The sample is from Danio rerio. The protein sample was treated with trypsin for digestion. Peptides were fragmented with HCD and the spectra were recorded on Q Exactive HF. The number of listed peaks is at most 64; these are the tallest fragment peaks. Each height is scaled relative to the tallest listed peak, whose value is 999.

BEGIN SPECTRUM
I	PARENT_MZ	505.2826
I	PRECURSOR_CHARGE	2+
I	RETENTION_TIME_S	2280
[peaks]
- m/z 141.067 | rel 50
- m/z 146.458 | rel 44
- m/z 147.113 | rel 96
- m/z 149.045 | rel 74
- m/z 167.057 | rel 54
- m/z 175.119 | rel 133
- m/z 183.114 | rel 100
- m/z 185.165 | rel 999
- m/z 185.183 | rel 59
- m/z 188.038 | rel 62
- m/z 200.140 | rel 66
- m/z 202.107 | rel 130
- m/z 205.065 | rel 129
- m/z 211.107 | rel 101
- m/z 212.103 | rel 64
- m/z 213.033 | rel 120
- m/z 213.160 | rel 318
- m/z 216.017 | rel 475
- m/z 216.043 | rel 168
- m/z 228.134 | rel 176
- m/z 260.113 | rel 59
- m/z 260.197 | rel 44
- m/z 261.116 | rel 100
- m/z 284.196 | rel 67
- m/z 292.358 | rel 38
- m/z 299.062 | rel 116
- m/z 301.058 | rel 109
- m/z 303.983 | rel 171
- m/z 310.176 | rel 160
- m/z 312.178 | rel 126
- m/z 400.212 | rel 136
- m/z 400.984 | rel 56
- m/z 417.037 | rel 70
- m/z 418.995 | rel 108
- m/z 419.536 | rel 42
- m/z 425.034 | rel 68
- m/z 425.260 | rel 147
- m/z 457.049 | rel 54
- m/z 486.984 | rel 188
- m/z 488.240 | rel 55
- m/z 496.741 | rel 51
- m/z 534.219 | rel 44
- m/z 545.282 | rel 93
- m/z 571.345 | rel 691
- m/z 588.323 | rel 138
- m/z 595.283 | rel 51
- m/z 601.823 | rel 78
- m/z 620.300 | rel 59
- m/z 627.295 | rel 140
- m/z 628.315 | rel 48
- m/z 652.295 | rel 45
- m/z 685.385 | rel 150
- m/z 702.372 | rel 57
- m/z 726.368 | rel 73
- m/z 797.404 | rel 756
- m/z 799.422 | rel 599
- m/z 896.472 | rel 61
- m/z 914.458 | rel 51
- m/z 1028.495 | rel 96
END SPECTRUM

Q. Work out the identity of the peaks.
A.
y1 +K 147.113
y2 +Y 310.176
y5 +TTD 627.295
y6 +V 726.368
y7 +A 797.404
y8 +V 896.472
b2 +LV 213.160
b3 +A 284.196
a2 185.165

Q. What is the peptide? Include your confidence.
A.
- LVAVTTDYK - firm

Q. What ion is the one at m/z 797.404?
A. m/z 797.404 is assigned as y7, that is, the last 7 residues (AVTTDYK), charge 1+.

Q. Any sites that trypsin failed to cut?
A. None present.